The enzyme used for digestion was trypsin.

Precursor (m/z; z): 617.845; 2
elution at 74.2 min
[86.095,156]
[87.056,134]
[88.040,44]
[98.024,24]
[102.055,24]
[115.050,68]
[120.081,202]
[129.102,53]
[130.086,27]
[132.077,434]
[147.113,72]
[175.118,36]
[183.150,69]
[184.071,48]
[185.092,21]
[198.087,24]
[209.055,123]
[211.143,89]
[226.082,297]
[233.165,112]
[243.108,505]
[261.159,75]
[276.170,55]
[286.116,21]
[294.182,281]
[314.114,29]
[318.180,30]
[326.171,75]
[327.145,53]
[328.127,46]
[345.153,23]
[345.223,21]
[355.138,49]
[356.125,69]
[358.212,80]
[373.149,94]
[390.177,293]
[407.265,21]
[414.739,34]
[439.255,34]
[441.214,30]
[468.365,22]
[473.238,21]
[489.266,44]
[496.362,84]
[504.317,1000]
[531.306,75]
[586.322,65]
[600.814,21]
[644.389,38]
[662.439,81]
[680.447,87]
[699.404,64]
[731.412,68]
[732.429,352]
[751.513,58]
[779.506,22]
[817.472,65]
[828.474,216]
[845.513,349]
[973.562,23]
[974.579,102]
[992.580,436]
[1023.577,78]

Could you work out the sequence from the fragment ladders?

The precursor m/z of 617.845 at charge 2+ translates to a neutral mass of 1233.675 Da.

y series (read from the C-terminus; start 19.018, water plus a proton):
y1 147.113: +128.095 = K
y2 294.182: +147.069 = F
y3 407.265: +113.083 = L/I
y4 504.317: +97.052 = P
y6 732.429: +228.112 = a gap, perhaps D + L/I, or E + V, or M + P
y7 845.513: +113.084 = L/I
y8 992.580: +147.067 = F
Last y ion to MH+: 242.10 = a gap, perhaps N + Q

The b ladder begins at 1.007 (a proton) and is read from the N-terminus:
b2 243.108: +242.101 = a gap, perhaps N + Q
b3 390.177: +147.069 = F

From these steps alone: [242.101]FL[228.112]PLFK. L stands for leucine or isoleucine, which have the same mass.

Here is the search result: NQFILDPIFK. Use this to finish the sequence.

NQ weighs 242.102, for the gap of 242.101.
LD weighs 228.111, for the gap of 228.112.
The peptide's calculated mass is 1233.676 Da.

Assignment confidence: 99%
Annotated peaks:
* 86.10 = Imm-L/I
* 87.06 = a1
* 88.04 = Imm-D
* 120.08 = Imm-F
* 129.10 = y1-H2O
* 130.09 = y1-NH3
* 147.11 = y1
* 183.15 = int. PI-CO
* 211.14 = int. PI
* 226.08 = b2-NH3
* 233.17 = int. FI-CO
* 243.11 = b2
* 261.16 = int. FI
* 276.17 = y2-H2O
* 294.18 = y2
* 326.17 = int. LDP
* 358.21 = int. PIF
* 373.15 = b3-NH3
* 390.18 = b3
* 407.27 = y3
* 439.26 = int. ILDP
* 473.24 = int. DPIF
* 504.32 = y4
* 732.43 = y6
* 845.51 = y7
* 992.58 = y8